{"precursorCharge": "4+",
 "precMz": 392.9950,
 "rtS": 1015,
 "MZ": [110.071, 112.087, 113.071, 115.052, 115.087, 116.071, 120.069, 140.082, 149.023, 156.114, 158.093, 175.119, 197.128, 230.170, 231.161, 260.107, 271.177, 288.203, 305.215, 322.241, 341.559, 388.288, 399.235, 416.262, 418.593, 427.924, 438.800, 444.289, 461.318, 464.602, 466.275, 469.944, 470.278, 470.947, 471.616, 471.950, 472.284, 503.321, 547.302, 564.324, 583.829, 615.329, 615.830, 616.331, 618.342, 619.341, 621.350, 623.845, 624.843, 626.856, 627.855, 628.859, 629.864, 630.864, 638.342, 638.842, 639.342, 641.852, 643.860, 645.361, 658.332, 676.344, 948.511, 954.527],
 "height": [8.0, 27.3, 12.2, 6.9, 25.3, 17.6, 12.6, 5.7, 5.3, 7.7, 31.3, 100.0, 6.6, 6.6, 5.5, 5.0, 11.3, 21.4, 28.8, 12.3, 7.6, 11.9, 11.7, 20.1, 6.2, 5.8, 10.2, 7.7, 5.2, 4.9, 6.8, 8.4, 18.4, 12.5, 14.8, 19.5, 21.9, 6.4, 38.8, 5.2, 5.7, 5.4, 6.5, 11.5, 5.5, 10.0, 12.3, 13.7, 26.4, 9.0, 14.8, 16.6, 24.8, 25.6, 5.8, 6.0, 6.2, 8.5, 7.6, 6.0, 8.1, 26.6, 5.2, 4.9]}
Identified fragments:
mz,ion
175.119,y1 +R
288.203,y2 +L
416.262,y3 +Q
547.302,y4 +M
676.344,y5 +E
461.318,b1 +(+304.21)-R
231.161,b1++
341.559,b3+++ +K(+304.21)E
427.924,b5+++ +MQ
158.093,y1-NH3
271.177,y2-NH3
399.235,y3-NH3
658.332,y5-H2O
438.800,b2-NH3++
503.321,b3-NH3++
112.087,immonium R-NH3
305.215,tag ion
ID: (+304.21)-RK(+304.21)EMQLR, near certain
Modifications: a TMTpro tag on the N-terminus and a TMTpro tag on K2
Formula: C55[13C]14H123N17[15N]4O17S
Calculated mass: 1567.9478 Da
Precursor mass error: +2.0 ppm
Share of listed intensity explained: 42%
Backbone bonds with an ion: 6 of 6
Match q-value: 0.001
Protein match: Splicing factor, proline- and glutamine-rich (SFPQ, P23246)
Residues whose order the peaks leave open: none

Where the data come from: Sample source (organism): Homo sapiens. Experimental condition: strain: LNCaP; material: nuclear lysate. Proteins were proteolysed with trypsin. Spectra were acquired by HCD fragmentation; the instrument was Orbitrap Exploris 480.